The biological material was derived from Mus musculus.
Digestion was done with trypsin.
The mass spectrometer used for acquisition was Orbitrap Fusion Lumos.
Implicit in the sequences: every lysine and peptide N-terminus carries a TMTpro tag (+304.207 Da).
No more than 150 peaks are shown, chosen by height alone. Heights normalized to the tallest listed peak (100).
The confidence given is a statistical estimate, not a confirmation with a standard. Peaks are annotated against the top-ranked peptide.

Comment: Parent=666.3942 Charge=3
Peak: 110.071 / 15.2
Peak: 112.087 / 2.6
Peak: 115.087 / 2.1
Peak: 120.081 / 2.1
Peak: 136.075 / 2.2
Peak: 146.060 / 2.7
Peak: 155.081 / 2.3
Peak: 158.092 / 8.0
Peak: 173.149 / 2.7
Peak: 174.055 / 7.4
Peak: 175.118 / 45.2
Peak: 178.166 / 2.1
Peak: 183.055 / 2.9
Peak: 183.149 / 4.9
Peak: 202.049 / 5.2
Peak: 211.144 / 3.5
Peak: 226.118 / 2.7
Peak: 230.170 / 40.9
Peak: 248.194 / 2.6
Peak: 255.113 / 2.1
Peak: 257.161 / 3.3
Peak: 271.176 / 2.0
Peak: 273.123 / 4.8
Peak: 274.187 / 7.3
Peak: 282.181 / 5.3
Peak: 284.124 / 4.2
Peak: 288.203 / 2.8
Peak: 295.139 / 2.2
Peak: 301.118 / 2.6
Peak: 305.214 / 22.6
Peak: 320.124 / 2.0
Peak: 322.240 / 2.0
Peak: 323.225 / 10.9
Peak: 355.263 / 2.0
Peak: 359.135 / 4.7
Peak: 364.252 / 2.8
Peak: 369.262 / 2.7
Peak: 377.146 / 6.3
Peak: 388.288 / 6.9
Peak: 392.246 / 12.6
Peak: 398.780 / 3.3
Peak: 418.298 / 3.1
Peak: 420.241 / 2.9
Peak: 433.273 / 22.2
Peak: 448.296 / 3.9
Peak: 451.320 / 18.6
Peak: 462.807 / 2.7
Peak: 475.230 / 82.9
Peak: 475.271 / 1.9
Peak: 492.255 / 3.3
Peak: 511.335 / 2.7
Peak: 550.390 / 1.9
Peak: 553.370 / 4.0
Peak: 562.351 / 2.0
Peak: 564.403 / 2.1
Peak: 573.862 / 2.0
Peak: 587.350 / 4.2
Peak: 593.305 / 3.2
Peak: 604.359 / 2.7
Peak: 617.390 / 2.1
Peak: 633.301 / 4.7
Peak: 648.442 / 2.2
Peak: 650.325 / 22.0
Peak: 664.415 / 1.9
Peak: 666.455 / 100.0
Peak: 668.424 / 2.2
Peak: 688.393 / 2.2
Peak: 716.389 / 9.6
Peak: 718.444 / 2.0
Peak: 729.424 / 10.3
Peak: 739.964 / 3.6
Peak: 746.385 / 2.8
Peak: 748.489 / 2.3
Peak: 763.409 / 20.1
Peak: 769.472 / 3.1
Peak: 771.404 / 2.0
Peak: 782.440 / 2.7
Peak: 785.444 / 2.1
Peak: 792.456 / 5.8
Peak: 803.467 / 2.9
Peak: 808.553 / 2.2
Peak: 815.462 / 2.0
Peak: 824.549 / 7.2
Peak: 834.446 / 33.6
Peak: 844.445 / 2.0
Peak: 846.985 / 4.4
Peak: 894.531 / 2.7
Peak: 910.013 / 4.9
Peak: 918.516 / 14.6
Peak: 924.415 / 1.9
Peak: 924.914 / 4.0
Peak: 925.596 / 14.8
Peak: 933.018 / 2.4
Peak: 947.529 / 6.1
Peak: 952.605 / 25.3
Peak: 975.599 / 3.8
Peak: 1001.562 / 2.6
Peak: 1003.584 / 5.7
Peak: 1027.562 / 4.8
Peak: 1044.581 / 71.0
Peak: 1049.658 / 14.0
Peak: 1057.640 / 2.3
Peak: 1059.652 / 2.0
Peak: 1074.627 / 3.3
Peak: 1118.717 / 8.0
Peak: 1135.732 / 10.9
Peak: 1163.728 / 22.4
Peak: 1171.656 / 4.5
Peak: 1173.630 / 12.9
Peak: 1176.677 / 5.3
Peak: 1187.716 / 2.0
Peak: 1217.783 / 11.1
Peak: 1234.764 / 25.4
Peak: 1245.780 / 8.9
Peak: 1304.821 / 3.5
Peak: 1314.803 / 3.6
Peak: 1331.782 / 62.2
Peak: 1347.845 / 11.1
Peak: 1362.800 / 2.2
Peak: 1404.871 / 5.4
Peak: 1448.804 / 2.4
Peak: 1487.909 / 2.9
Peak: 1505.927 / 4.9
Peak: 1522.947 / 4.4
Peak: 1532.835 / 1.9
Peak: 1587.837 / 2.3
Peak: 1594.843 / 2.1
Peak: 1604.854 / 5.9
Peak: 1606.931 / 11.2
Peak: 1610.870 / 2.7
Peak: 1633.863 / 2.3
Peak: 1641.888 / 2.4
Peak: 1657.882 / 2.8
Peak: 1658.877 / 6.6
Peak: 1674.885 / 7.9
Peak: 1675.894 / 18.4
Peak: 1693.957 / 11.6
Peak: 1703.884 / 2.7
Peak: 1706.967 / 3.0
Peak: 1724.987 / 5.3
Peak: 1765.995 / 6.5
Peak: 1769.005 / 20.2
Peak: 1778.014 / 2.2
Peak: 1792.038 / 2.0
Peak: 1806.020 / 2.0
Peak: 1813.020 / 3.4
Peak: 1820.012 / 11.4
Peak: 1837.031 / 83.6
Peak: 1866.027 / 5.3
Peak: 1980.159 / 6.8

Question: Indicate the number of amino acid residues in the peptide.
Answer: 12 amino acid residues.

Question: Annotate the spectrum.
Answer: 112.087: Imm-R-NH3; 158.092: y1-NH3; 175.118: y1; 257.161: y2-NH3; 274.187: y2; 282.181: PIA internal; 305.214: cleaved tag; 359.135: GTW(+31.99)-H2O internal; 364.252: a1; 377.146: GTW(+31.99) internal; 392.246: b1; 475.230: y3-NH3; 492.255: y3; 593.305: y4; 633.301: y5-NH3; 650.325: y5; 746.385: y6-NH3; 763.409: y6; 803.467: y11^2; 824.549: b2; 834.446: y7; 925.596: a3; 947.529: y8; 1027.562: y9-NH3; 1044.581: y9; 1135.732: a5; 1163.728: b5; 1173.630: y10; 1234.764: b6; 1347.845: b7; 1404.871: b8; 1487.909: b9-H2O; 1505.927: b9; 1706.967: b10-NH3; 1806.020: b11-NH3

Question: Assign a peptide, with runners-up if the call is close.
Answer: SKEPIALGTW(+31.99)VR, fairly confident, 90%

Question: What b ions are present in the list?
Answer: b1, b2, b5, b6, b7, b8 and b9.

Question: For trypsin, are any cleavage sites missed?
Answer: It contains 1, located after K2.